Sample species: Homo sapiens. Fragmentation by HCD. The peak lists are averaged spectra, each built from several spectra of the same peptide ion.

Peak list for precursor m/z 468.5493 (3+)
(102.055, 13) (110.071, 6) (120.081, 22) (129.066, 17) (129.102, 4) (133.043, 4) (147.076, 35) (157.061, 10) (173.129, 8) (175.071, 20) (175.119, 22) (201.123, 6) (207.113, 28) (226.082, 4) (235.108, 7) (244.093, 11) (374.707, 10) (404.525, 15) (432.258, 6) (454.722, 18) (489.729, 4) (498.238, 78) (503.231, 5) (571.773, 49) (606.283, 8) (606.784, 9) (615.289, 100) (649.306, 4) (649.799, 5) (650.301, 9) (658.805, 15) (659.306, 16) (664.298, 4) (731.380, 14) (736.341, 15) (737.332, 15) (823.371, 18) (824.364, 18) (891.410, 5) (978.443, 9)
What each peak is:
- y9++, 498.24
- y10++, 571.77
- a2+, 147.08
- int SF-CO, 207.11
- F immonium, 120.08
- y1+, 175.12
- b2+, 175.07
- y8++, 454.72
- y12++ M+1, 659.31
- y12++, 658.81
- y7-NH3+, 731.38
- b3-H2O+, 244.09
- y7++, 374.71
- b2-H2O+, 157.06
- y11-H2O++ M+1, 606.78
- y9-NH3+, 978.44
- y11-H2O++, 606.28
- int SF, 235.11
- y8-NH3+, 891.41
- y12-H2O++, 649.80
- y9-NH3++, 489.73
- C(cam) immonium, 133.04
ID: SSSFSC[+57.0215]GSSRSVR
Confidence in the match: very strong, 99%
Other possibilities: none
Chemical formula: C54H90N20O22S; Bond coverage: 7 of 12; Protein's organism: Homo sapiens; Residues the ladder does not order: G7-V12